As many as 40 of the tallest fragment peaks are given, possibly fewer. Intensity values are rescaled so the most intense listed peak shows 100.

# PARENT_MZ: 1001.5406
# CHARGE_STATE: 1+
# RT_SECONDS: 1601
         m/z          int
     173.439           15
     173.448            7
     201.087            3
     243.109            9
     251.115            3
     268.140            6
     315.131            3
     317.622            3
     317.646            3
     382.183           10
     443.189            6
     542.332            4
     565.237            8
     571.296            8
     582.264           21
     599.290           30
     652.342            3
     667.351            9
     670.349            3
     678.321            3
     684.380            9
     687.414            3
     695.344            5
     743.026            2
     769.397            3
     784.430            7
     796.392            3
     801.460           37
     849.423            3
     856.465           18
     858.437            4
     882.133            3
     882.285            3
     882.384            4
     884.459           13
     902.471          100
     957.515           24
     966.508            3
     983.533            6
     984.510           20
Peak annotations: y_6 687.414 | y_7 801.460 | b_2 201.087 | b_3 315.131 | b_4 443.189 | b_5 599.290 | b_8 884.459 | y_5-NH3 542.332 | y_7-NH3 784.430 | b_5-NH3 582.264 | b_6-NH3 695.344 | b_7-NH3 796.392 | a_5 571.296 | a_8 856.465 | parent-H2O 983.533 | parent-NH3 984.510
Putative peptide: AENQRITAV
Certainty: 99%
Competing matches: none
Chemical formula: C41H72N14O15 | Error: +3.2 ppm | Bonds covered: 5 of 8 | From protein: Cleavage stimulation factor subunit 3 (CSTF3, Q12996) | Residues: 160-168 | Species: Homo sapiens

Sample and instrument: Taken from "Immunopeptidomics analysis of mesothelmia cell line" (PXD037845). Sample: Homo sapiens. Was there a digestion step? No, the peptides were measured without protease treatment. Source instrument: Orbitrap Fusion.